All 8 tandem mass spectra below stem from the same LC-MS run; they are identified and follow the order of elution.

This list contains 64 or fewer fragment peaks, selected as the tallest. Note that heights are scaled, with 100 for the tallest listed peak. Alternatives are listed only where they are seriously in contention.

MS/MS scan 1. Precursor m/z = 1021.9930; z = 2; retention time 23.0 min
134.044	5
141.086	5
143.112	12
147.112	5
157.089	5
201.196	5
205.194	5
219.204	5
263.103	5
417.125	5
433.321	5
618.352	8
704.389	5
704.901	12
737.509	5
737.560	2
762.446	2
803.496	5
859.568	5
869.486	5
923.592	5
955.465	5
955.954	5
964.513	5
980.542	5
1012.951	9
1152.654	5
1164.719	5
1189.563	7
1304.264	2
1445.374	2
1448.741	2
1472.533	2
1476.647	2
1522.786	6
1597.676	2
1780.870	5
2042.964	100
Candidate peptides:
  (itraq8)-K(itraq8)GQGGAGAGDDEEED | very likely, 90%
Peak assignments: 134.04 -> y1, 704.39 -> b10++, 737.51 -> b1, 955.47 -> b14++, 1522.79 -> b11, 1780.87 -> b13, 2042.96 -> p

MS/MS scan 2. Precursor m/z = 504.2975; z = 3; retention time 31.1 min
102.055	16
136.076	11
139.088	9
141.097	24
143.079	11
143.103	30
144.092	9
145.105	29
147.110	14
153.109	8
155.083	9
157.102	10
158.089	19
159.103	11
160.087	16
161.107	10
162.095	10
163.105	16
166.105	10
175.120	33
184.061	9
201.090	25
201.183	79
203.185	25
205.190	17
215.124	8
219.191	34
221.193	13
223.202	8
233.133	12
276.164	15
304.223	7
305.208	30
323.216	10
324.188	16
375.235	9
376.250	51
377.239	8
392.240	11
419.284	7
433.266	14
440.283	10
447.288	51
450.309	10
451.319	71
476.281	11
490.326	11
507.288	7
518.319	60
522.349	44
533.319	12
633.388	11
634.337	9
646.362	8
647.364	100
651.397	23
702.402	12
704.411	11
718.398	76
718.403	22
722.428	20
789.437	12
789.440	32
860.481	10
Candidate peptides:
  (itraq8)-AAAEAAAEAK(itraq8) | very likely, 90%
Peak assignments: 102.06 -> immonium E, 376.25 -> b1, 419.28 -> a2, 447.29 -> b2, 451.32 -> y1, 490.33 -> a3, 518.32 -> b3, 522.35 -> y2, 633.39 -> y3-H2O, 647.36 -> b4, 651.40 -> y3, 704.41 -> y4-H2O, 718.40 -> b5, 722.43 -> y4, 789.44 -> b6, 860.48 -> b7

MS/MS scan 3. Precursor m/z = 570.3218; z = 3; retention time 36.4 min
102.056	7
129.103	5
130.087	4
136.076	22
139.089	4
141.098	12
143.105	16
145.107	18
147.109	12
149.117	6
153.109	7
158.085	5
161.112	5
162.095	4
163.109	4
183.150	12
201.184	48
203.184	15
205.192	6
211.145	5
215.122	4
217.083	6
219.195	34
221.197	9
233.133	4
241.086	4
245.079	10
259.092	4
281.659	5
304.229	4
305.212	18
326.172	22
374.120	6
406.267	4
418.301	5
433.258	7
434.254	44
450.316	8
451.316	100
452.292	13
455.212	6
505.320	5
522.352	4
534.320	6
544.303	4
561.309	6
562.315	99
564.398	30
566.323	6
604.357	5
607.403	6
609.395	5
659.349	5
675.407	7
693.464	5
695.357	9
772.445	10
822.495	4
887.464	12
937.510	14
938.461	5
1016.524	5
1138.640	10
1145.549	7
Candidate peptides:
  (itraq8)-EQPLDEELK(itraq8) | near certain, 99%
Peak assignments: 102.06 -> immonium E, 183.15 -> internal-PL-CO, 211.15 -> internal-PL, 259.09 -> internal-EE, 305.21 -> whole tag, 326.17 -> internal-PLD, 374.12 -> internal-DEE, 406.27 -> a1, 434.25 -> b1, 451.32 -> y1, 455.21 -> internal-PLDE, 534.32 -> a2, 544.30 -> b2-H2O, 562.32 -> b2, 564.40 -> y2, 772.45 -> b4, 822.50 -> y4, 887.46 -> b5, 937.51 -> y5, 1016.52 -> b6, 1145.55 -> b7

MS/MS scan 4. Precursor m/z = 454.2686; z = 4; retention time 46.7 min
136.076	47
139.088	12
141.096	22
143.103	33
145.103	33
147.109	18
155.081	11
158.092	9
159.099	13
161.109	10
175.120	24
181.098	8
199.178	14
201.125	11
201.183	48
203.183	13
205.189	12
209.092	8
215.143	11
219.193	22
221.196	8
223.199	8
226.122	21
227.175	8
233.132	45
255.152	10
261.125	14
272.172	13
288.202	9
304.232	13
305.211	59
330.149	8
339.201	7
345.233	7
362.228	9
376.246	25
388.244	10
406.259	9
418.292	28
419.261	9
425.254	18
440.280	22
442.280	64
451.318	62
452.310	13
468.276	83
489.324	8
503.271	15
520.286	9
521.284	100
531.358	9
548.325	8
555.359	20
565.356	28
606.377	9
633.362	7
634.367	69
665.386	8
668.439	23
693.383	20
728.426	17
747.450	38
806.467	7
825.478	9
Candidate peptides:
  (itraq8)-TDLLLEPYNK(itraq8) | near certain, 99%
Peak assignments: 136.08 -> immonium Y, 305.21 -> whole tag, 406.26 -> b1, 451.32 -> y1, 503.27 -> b2-H2O, 521.28 -> b2, 548.33 -> y2-NH3, 565.36 -> y2, 606.38 -> a3, 634.37 -> b3, 728.43 -> y3, 747.45 -> b4, 825.48 -> y4

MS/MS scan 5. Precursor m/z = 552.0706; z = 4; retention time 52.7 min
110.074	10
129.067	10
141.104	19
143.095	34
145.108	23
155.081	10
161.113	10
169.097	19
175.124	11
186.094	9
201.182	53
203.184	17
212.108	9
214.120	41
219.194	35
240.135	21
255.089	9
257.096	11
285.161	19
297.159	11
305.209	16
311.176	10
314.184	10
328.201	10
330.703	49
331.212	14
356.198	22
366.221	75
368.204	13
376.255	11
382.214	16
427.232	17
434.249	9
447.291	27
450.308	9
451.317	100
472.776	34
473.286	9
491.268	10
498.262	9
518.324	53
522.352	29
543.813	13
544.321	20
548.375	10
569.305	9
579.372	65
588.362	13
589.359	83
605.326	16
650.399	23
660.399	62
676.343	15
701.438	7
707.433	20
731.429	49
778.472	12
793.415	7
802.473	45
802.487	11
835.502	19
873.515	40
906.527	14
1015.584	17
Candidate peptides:
  (itraq8)-AAAAAAAAAAAAAAAGAGAGAK(itraq8) | near certain, 99%
Peak assignments: 129.07 -> internal-AG, 214.12 -> internal-AAA, 376.26 -> b1, 447.29 -> b2, 451.32 -> y1, 518.32 -> b3, 522.35 -> y2, 579.37 -> y3, 589.36 -> b4, 660.40 -> b5, 707.43 -> y5, 731.43 -> b6, 778.47 -> y6, 802.47 -> b7, 835.50 -> y7, 873.52 -> b8, 906.53 -> y8, 1015.58 -> b10

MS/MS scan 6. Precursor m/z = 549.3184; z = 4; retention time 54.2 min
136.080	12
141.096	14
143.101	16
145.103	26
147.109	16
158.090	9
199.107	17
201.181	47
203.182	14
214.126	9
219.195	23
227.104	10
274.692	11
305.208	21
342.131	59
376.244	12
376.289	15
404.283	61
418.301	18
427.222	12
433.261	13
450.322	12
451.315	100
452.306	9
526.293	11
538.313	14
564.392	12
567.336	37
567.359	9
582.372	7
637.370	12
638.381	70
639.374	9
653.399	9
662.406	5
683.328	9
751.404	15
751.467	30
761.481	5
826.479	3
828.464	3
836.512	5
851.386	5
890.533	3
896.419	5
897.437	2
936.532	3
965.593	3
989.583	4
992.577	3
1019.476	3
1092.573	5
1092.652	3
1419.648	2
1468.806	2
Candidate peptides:
  (itraq8)-VYALPEDLVEVNPK(itraq8) | near certain, 99%
Peak assignments: 274.69 -> y2++, 342.13 -> internal-PED, 376.29 -> a1, 404.28 -> b1, 451.32 -> y1, 567.34 -> b2, 638.38 -> b3, 662.41 -> y3, 683.33 -> internal-PEDLVE, 751.47 -> b4, 761.48 -> y4, 890.53 -> y5, 989.58 -> y6, 1092.57 -> b7

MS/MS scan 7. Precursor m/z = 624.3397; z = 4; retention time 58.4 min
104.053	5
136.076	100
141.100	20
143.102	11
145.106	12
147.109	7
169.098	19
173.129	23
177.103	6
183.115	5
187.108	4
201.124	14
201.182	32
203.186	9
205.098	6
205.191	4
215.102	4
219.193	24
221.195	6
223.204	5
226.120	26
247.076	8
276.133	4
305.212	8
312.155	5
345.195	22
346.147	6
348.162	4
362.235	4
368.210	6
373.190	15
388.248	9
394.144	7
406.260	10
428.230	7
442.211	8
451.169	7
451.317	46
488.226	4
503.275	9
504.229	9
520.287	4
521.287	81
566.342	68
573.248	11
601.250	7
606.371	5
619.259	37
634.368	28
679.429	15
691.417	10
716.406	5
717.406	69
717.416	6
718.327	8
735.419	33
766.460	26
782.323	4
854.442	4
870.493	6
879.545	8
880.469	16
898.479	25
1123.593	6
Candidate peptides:
  (itraq8)-TDITYPAGFMDVISIDK(itraq8) | near certain, 99%
Peak assignments: 104.05 -> immonium M, 136.08 -> immonium Y, 169.10 -> internal-PA, 173.13 -> internal-IS-CO, 177.10 -> internal-GF-CO, 183.12 -> internal-IS-H2O, 187.11 -> internal-DV-CO, 201.12 -> internal-IS, 205.10 -> internal-GF, 215.10 -> internal-DV, 226.12 -> internal-PAG, 247.08 -> internal-MD, 276.13 -> internal-AGF, 305.21 -> whole tag, 373.19 -> internal-PAGF, 394.14 -> internal-FMD, 406.26 -> b1, 451.32 -> y1, 503.28 -> b2-H2O, 504.23 -> internal-PAGFM, 521.29 -> b2, 566.34 -> y2, 606.37 -> a3, 634.37 -> b3, 679.43 -> y3, 717.41 -> b4-H2O, 735.42 -> b4, 766.46 -> y4, 879.55 -> y5, 880.47 -> y13++, 898.48 -> b5, 1123.59 -> b8

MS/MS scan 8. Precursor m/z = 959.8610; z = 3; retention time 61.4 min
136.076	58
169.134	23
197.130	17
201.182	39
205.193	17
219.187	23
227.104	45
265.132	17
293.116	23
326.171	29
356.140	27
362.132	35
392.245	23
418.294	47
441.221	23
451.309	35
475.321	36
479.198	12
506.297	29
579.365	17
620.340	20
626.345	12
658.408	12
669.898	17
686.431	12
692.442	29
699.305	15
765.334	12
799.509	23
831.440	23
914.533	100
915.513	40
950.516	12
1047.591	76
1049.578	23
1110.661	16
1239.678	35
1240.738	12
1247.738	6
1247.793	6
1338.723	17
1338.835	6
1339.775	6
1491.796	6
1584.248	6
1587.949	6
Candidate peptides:
  (itraq8)-LGPGGLDPVEVYESLPEELQK(itraq8) | very likely, 90%
Peak assignments: 136.08 -> immonium Y, 326.17 -> internal-LDP, 418.29 -> b1, 451.31 -> y1, 475.32 -> b2, 686.43 -> b5, 799.51 -> b6, 914.53 -> b7, 1047.59 -> y6, 1110.66 -> b9, 1239.68 -> b10, 1247.74 -> y8

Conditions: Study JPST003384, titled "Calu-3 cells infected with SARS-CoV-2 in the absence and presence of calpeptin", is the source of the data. The sample comes from Homo sapiens. The study examines how the proteome of the human lung adenocarcinoma cell line Calu-3 changes on SARS-CoV-2 infection. Infection was done with and without calpeptin, a cysteine protease inhibitor that acts on the viral protease Mpro and on host cathepsin L and calpain. Each sample was fractionated, apparently by cation exchange, and the fractions were analysed by LC-MS/MS. Cell lysate proteins digested and fractionated (apparently cation exchange, CEX fractions); 85 min LC gradient on a TripleTOF 5600. Experimental condition: strain: Calu-3; material: cells. Proteolysis was carried out with trypsin. The data come from TripleTOF 5600.